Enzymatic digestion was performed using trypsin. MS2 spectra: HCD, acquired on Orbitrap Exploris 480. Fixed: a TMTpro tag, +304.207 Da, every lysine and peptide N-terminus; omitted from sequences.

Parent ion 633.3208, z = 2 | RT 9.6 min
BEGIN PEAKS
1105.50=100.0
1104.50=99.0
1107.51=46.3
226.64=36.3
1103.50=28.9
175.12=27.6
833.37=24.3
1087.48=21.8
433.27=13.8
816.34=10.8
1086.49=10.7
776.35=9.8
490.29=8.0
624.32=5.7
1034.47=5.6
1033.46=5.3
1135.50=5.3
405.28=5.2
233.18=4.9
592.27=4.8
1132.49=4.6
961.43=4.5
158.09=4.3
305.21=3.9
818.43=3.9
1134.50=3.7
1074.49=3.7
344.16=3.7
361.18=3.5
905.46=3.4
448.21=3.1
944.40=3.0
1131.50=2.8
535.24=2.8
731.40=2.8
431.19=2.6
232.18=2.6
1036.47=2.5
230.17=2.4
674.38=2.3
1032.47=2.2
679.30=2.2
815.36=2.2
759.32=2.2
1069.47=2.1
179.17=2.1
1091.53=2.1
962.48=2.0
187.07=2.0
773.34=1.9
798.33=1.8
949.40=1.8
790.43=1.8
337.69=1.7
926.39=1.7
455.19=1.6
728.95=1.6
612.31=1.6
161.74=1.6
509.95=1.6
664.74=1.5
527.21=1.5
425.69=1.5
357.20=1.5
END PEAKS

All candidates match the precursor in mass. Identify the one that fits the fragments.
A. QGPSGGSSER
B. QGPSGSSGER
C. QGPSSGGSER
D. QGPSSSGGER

B; QGPSGSSGER.

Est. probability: 0.99
What each peak is: y1 (175.12) | y9 (833.37) | b1 (433.27) | y9-NH3 (816.34) | y8 (776.35) | b2 (490.29) | precursor-H2O++ (624.32) | a1 (405.28) | y6 (592.27) | y1-NH3 (158.09) | cleaved tag (305.21) | b6 (818.43) | b9-NH3 (1074.49) | y3-NH3 (344.16) | y3 (361.18) | b7 (905.46) | y4 (448.21) | y5 (535.24) | b5 (731.40) | y4-NH3 (431.19) | b4 (674.38) | y7 (679.30) | y9-H2O (815.36) | y8-NH3 (759.32) | b9 (1091.53) | b8 (962.48) | a6 (790.43)